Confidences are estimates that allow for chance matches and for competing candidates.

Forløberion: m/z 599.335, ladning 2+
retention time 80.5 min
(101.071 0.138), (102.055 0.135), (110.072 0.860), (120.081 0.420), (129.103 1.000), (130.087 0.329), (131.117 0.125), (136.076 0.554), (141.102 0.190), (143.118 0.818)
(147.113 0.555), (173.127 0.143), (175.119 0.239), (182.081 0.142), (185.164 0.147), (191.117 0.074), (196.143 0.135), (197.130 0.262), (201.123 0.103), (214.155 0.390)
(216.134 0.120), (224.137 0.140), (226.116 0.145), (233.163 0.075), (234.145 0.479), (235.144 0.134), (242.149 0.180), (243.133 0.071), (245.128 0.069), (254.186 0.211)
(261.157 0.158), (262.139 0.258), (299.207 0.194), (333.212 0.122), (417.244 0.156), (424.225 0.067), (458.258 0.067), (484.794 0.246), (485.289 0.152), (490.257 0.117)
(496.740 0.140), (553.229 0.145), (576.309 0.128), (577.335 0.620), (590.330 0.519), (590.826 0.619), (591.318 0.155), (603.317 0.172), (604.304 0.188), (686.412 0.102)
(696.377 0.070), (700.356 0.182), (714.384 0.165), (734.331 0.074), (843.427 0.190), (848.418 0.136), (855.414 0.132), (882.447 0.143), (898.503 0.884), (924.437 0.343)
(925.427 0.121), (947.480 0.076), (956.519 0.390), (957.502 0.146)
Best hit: QLLEHPFVSK
Confidence: 0.99
Next best: none
Elemental formula: C56H88N14O15 | Calculated mass: 1196.6554 Da | Intensity explained: 52% | Bond coverage: 7 of 9 | Protein: Serine/threonine-protein kinase 10 (STK10, F1NBT0) | Position in protein: 287-296 | Organism: Gallus gallus | Cleavage: one end was not made by the enzyme
Labelled peaks:
* 101.071 = a1
* 102.055 = E immonium
* 110.072 = H immonium
* 120.081 = F immonium
* 129.103 = y1-H2O
* 130.087 = y1-NH3
* 147.113 = y1
* 214.155 = a2
* 216.134 = y2-H2O
* 224.137 = b2-H2O
* 234.145 = y2
* 242.149 = b2
* 243.133 = internal LE
* 245.128 = internal PF
* 333.212 = y3
* 424.225 = b7-H2O²⁺
* 577.335 = y5
* 590.330 = precursor-H2O²⁺
* 590.826 = precursor-NH3²⁺
* 603.317 = b5-H2O
* 604.304 = b5-NH3
* 696.377 = y6-H2O
* 714.384 = y6
* 843.427 = y7
* 848.418 = b7-NH3
* 947.480 = b8-NH3
* 956.519 = y8

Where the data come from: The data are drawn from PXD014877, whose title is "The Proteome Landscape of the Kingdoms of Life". Proteins were digested with trypsin. Acquired on Q Exactive with HCD.